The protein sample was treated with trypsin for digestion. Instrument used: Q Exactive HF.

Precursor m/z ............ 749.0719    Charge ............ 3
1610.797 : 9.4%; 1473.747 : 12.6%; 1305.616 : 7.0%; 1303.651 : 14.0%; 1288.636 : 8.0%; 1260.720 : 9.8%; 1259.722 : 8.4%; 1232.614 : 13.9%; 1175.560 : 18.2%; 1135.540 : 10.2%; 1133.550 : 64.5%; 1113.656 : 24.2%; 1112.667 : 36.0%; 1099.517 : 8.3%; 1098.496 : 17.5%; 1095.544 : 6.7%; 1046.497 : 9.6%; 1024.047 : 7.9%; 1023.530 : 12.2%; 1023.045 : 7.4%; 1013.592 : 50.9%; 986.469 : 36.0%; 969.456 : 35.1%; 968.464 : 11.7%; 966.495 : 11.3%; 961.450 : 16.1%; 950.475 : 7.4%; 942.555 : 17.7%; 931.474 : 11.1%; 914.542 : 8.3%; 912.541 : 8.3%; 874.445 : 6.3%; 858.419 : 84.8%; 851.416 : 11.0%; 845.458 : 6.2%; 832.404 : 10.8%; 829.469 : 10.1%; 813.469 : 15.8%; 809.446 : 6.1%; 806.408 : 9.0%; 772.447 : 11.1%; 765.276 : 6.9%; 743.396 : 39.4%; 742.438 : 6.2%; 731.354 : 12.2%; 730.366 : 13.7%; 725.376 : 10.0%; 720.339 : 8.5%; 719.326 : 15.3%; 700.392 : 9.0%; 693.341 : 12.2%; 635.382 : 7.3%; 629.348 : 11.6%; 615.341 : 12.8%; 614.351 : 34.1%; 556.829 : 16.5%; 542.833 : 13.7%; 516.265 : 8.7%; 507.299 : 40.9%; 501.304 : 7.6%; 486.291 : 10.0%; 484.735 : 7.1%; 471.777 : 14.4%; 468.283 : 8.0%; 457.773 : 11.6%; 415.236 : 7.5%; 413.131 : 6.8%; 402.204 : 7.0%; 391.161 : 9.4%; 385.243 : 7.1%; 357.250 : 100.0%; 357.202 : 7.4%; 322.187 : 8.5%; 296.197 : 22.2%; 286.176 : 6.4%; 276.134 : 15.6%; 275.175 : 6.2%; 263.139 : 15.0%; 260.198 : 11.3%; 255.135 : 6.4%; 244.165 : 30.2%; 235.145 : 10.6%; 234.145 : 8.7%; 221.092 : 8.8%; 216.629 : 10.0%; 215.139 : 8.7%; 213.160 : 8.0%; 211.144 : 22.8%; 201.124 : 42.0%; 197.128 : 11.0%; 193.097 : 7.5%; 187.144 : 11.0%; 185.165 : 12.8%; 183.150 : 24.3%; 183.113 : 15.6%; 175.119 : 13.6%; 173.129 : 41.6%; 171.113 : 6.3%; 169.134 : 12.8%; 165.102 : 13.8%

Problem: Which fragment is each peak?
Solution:
260.198: y2 +LK
357.250: y3 +P
486.291: y4 +E
614.351: y6 +GA
743.396: y7 +E
858.419: y8 +D
986.469: y9 +Q
1133.550: y10 +F
1232.614: y11 +V
1303.651: y12 +A
1473.747: y14 +GL
1610.797: y15 +H
874.445: y16(2+) +H
966.495: y18(2+) +AL
1023.045: y19(2+) +I
201.124: b2 +VT
385.243: b4 +IA
635.382: b6 +LH
772.447: b7 +H
829.469: b8 +G
415.236: b8(2+)
942.555: b9 +L
471.777: b9(2+)
1013.592: b10 +A
507.299: b10(2+)
1112.667: b11 +V
556.829: b11(2+)
1259.722: b12 +F
468.283: y4-18
725.376: y7-18
968.464: y9-18
969.456: y9-17
484.735: y9-18(2+)
183.113: b2-18
296.197: b3-18
173.129: a2
171.113: internal-GL
183.150: internal-PL-28
187.144: internal-TI-28
197.128: internal-TI-18
211.144: internal-PL
215.139: internal-TI
276.134: internal-FQ
286.176: internal-TIA
322.187: internal-ALH
391.161: internal-FQD
1260.720: b12 13C

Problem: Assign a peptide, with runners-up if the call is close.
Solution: {"VTIALHHGLAVFQDEGAEPLK": 0.99}